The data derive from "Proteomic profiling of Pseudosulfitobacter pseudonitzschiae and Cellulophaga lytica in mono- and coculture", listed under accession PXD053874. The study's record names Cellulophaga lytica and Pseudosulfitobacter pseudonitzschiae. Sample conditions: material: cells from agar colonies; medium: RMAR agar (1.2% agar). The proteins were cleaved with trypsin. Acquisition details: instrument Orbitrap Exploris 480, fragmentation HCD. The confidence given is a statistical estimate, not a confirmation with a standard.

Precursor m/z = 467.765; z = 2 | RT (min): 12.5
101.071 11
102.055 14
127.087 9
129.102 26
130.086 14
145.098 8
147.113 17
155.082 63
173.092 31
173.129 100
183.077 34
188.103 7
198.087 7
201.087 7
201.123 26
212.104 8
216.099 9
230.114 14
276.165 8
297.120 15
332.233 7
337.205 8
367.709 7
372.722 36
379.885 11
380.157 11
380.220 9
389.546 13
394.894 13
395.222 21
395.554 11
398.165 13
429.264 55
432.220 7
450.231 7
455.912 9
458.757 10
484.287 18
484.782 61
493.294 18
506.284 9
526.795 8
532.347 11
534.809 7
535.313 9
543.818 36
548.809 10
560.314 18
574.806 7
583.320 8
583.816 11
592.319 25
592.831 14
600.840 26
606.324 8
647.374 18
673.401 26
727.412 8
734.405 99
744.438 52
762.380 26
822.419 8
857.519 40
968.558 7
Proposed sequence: SLSDSLKGK 0.99
Modifications: none | Share of listed intensity explained: 26% | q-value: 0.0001 | Protein: DNA-directed RNA polymerase subunit beta' (rpoC, F0RA29) | Residues: 343-351 | Measured neutral mass: 933.515 Da | Order not shown by the fragments: S1-L2, S5-L6, K7-G8
Matched peaks:
147.113  y1 +K
332.233  y3 +KG
532.347  y5 +SL
647.374  y6 +D
734.405  y7 +S
367.709  y7++
201.123  b2 +SL
129.102  y1-H2O
130.086  y1-NH3
173.129  a2
458.757  prec-H2O++
Probably mixed in: EANTQLAIRQEK, charge 3, m/z 467.59; its peaks: b2 201.087, y4 560.314, y5 673.401, y6 744.438, y7 857.519